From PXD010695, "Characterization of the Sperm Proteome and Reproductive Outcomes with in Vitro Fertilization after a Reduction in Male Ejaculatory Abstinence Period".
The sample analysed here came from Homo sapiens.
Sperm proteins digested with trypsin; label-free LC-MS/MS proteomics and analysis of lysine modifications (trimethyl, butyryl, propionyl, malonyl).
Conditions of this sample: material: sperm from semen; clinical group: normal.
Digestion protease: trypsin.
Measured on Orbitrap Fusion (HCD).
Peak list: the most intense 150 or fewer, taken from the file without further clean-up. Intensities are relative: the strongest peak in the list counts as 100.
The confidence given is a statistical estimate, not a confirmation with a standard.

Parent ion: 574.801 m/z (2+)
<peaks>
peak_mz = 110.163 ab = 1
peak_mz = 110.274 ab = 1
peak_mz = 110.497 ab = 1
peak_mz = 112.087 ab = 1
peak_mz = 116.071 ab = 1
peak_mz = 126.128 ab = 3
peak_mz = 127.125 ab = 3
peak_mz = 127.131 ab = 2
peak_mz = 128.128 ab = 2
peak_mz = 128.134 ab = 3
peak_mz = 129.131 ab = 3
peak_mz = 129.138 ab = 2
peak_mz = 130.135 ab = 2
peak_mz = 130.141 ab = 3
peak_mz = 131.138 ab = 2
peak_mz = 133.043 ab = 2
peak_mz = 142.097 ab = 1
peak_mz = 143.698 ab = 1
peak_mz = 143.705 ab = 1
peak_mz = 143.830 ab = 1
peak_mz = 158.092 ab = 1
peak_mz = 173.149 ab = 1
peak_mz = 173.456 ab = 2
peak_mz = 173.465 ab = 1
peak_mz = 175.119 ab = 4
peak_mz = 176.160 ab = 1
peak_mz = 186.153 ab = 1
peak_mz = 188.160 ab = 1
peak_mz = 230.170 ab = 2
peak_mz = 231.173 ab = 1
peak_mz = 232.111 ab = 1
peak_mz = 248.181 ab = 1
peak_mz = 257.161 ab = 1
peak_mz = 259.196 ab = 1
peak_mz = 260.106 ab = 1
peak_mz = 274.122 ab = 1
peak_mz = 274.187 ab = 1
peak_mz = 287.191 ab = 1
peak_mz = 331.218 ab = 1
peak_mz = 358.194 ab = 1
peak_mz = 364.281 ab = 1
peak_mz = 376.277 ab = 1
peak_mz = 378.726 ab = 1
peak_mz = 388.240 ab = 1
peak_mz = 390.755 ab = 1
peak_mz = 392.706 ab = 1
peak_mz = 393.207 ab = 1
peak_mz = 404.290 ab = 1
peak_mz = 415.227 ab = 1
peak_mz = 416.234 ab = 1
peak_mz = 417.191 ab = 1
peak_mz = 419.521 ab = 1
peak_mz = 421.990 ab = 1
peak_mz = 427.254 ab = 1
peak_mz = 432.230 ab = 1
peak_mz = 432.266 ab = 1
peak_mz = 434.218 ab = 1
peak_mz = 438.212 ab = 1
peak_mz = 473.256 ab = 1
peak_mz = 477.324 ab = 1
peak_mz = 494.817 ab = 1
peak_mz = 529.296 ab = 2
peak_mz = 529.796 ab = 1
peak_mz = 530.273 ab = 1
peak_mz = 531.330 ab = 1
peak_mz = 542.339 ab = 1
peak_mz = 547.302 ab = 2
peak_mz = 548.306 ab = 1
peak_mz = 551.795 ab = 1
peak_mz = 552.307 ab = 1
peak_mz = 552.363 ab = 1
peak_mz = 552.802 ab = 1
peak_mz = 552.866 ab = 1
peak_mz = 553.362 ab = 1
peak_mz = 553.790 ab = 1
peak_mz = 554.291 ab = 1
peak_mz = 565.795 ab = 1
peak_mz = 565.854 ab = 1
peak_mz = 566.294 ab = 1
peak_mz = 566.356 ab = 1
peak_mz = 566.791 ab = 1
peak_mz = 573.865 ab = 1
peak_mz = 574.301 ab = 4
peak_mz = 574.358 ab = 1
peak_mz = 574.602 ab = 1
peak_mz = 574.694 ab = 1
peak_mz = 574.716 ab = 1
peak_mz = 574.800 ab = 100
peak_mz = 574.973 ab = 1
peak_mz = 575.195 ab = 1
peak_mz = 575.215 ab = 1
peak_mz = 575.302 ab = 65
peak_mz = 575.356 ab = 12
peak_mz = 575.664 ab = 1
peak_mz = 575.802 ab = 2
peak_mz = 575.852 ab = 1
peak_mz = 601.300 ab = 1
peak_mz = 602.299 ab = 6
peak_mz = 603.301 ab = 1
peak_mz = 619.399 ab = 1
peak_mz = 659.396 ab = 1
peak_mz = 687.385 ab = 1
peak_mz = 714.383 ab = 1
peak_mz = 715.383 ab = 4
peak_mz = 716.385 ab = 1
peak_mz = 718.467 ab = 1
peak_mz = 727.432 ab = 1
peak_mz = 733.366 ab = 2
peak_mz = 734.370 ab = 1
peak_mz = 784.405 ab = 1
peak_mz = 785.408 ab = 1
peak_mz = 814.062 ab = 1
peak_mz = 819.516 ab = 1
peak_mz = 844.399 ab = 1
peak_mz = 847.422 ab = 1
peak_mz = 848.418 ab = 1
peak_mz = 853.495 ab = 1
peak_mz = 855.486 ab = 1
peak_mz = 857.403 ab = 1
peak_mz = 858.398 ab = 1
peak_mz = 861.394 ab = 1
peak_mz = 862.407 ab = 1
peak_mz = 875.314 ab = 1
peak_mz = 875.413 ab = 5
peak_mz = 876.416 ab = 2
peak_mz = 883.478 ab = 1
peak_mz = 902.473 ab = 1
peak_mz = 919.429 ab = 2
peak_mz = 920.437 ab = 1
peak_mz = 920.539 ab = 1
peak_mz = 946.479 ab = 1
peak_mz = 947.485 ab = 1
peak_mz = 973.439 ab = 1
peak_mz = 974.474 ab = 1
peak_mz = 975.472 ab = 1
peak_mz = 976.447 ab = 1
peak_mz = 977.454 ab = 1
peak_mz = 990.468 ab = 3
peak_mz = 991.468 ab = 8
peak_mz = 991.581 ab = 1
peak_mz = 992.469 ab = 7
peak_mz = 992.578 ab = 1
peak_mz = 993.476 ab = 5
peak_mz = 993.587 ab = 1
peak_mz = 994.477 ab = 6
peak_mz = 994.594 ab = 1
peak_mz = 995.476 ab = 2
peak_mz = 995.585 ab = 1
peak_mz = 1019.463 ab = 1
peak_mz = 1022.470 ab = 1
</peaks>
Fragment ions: y(1) +R at 175.119; y(2) +V at 274.187; y(3) +C(cam) at 434.218; y(4) +I at 547.302; y(6) +GE at 733.366; y(7) +E at 862.407; b(1) +(tmt)-G at 287.191; b(2) +E at 416.234; b(3) +G at 473.256; b(4) +E at 602.299; b(5) +I at 715.383; b(6) +C(cam) at 875.413; b(7) +V at 974.474; y(1)-NH3 at 158.092; y(2)-NH3 at 257.161; y(3)-NH3 at 417.191; y(4)-NH3 at 530.273; y(7)-H2O at 844.399; b(6)-H2O at 857.403; a(1) at 259.196; a(2) at 388.240; a(4) at 574.301; a(5) at 687.385; a(6) at 847.422; prec-H2O(2+) at 565.795; prec(2+) at 574.800; internal C(cam)V-CO at 232.111; internal C(cam)V at 260.106; internal IC(cam) at 274.122; imm(R-NH3) at 112.087; imm(C(cam)) at 133.043; tag ion at 230.170; reporter ion at 126.128; reporter ion at 127.125; reporter ion at 127.131; reporter ion at 128.128; reporter ion at 128.134; reporter ion at 129.131; reporter ion at 129.138; reporter ion at 130.135; reporter ion at 130.141; reporter ion at 131.138; tag ion iso1 at 231.173; y(4) iso1 at 548.306; prec-H2O(2+) iso1 at 566.294; prec-H2O(2+) iso2 at 566.791; b(4) iso1 at 603.301; b(5) iso1 at 716.385; y(6) iso1 at 734.370; a(6) iso1 at 848.418; b(6) iso1 at 876.416; b(7) iso1 at 975.472
Proposed peptide: (tmt)-GEGEIC(cam)VR [99%]
PTMs: a TMT 6/10/11-plex tag on the N-terminus and carbamidomethylation on C6
Elemental formula: C44[13C]4H82N13[15N]O16S
Calculated mass: 1147.5858 Da
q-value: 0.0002
Protein: Long-chain-fatty-acid--CoA ligase 6 (ACSL6, Q9UKU0)
Residues: 504-511
Protein's organism: Homo sapiens
Order taken from the database: none